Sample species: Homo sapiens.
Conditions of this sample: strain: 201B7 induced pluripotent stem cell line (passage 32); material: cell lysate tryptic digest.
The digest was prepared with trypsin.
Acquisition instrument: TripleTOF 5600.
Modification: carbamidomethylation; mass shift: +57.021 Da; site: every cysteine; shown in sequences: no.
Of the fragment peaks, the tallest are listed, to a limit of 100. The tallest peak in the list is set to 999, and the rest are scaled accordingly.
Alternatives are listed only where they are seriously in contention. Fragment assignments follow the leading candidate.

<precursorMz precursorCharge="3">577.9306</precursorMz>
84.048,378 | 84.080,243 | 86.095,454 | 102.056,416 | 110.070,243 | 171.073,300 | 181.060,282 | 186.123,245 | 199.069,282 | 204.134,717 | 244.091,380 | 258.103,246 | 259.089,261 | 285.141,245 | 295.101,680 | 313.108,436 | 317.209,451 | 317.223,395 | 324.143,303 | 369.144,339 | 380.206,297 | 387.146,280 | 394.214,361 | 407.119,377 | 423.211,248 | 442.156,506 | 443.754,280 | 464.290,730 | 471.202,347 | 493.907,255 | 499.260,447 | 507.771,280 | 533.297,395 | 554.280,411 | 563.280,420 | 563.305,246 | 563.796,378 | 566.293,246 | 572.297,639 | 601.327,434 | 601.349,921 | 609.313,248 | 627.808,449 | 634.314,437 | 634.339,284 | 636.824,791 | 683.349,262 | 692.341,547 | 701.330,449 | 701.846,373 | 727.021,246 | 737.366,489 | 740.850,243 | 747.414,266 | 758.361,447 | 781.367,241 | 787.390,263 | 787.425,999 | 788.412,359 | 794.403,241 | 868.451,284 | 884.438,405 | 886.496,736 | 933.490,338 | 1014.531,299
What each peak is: 204.134 = y2 +GK; 317.223 = y3 +L; 464.290 = y4 +F; 601.349 = y5 +H; 787.425 = y6 +W; 394.214 = y6^2; 886.496 = y7 +V; 443.754 = y7^2; 507.771 = y8^2 +Q; 572.297 = y9^2 +E; 636.824 = y10^2 +E; 701.330 = y11^2 +E; 758.361 = y12^2 +N; 186.123 = y2-18; 499.260 = y8-17^2; 563.305 = y9-18^2; 563.796 = y9-17^2; 627.808 = y10-18^2; 692.341 = y11-18^2; 199.069 = b2-18; 442.156 = b4-18; 102.056 = a1; 244.091 = internal NE; 324.143 = internal WH; 423.211 = internal VWH; 84.080 = Imm-K-17; 86.095 = Imm-L/I; 110.070 = Imm-H
Peptide matches:
* ESNEEEQVWHFLGK, probability 99%
Modifications: none; Elemental formula: C77H110N20O26; Precursor error: -11.6 ppm; Bond coverage: 11 of 13; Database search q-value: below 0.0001; Protein: Inorganic pyrophosphatase 2, mitochondrial (PPA2, Q9H2U2); Organism: Homo sapiens; Precursor neutral mass: 1730.770 Da; Residues the ladder does not order: E1-S2, G13-K14